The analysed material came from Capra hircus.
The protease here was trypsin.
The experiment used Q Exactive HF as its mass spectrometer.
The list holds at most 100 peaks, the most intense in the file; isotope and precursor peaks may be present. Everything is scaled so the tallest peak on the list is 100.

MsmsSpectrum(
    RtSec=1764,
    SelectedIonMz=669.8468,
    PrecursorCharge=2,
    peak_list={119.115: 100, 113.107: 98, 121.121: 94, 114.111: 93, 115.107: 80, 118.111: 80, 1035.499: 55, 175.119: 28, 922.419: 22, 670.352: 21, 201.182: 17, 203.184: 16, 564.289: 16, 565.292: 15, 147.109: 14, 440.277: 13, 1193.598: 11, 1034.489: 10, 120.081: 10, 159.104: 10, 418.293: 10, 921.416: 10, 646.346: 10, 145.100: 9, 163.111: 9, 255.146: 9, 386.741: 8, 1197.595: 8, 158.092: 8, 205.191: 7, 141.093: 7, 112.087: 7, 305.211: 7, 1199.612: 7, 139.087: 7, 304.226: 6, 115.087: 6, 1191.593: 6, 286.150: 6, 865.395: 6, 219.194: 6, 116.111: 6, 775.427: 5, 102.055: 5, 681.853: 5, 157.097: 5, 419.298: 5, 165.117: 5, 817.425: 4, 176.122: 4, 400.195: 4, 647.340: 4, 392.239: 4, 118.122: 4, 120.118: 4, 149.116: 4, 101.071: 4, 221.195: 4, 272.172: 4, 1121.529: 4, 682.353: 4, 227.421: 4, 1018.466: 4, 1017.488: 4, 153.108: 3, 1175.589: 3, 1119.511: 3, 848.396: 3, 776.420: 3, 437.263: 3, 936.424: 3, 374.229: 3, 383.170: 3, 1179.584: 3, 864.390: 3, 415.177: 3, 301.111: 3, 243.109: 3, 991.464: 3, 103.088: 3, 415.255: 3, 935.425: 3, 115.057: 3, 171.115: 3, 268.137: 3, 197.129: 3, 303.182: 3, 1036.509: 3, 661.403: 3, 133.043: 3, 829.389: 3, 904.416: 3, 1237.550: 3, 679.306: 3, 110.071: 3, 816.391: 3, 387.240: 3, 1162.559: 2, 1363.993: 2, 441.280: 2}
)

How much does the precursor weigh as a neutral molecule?
1337.679 Da, the result of (m/z minus 1.00728) times 2.

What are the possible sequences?
[iTRAQ8plex]-LGGQDFNQR
Estimated probability: 0.90

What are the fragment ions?
101.071 is Q immonium, 112.087 is R-NH3 immonium, 113.107 is tag reporter, 114.111 is tag reporter, 115.107 is tag reporter, 116.111 is tag reporter, 118.111 is tag reporter, 118.122 is tag reporter, 119.115 is tag reporter, 120.118 is tag reporter, 121.121 is tag reporter, 158.092 is y1-NH3, 175.119 is y1, 176.122 is y1 isotope, 286.150 is y2-NH3, 303.182 is y2, 305.211 is cleaved tag, 400.195 is y3-NH3, 418.293 is b1, 419.298 is b1 isotope, 564.289 is y4, 679.306 is y5, 775.427 is b5, 864.390 is y7, 921.416 is y8

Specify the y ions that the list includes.
y1, y2, y4, y5, y7 and y8.